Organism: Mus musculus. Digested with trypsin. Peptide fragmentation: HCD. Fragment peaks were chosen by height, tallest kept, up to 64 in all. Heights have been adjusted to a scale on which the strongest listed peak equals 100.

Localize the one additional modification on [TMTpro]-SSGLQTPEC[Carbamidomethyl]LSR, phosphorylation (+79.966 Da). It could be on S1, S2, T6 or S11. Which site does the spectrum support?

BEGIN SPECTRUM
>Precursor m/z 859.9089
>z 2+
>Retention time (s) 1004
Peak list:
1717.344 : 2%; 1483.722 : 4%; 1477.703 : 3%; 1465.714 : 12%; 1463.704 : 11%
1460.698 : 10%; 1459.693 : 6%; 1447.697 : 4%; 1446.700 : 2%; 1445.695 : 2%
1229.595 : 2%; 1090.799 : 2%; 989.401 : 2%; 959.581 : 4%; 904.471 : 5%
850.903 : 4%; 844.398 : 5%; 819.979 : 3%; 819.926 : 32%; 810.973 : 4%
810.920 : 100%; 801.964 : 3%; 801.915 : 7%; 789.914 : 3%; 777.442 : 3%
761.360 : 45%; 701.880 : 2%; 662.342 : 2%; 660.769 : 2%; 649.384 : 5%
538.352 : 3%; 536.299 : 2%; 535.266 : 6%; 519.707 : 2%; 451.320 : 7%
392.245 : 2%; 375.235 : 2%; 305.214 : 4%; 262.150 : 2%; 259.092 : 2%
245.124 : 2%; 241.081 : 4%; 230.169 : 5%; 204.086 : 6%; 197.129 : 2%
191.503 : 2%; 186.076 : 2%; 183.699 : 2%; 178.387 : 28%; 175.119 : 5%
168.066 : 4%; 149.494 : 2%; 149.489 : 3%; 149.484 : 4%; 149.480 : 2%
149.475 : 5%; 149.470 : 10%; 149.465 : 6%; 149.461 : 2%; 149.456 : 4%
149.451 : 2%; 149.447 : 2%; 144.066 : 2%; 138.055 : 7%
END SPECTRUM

The site that agrees with b_3 at 536.299, b_4 at 649.384 and b_5 at 777.442 is T6 and not S2. There is a fit between b_1 at 392.245, b_4 at 649.384 and b_5 at 777.442 and T6, and none between b_1 at 392.245, b_4 at 649.384 and b_5 at 777.442 and S1. For y_3 at 375.235, y_4 at 535.266 and y_6 at 761.360, T6 gives a match and placement on S11 gives none. The site is T6, that is, [TMTpro]-SSGLQT[Phospho]PEC[Carbamidomethyl]LSR.

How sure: 99%
Assignments:
y_1 175.119
y_2-NH3 245.124
y_2 262.150
whole tag 305.214
y_3 375.235
b_1 392.245
y_4 535.266
b_3 536.299
b_4 649.384
y_6 761.360
b_5 777.442
p-H3PO4++ 810.920
y_7-H3PO4 844.398
p-H2O++ 850.903
y_11-H3PO4 1229.595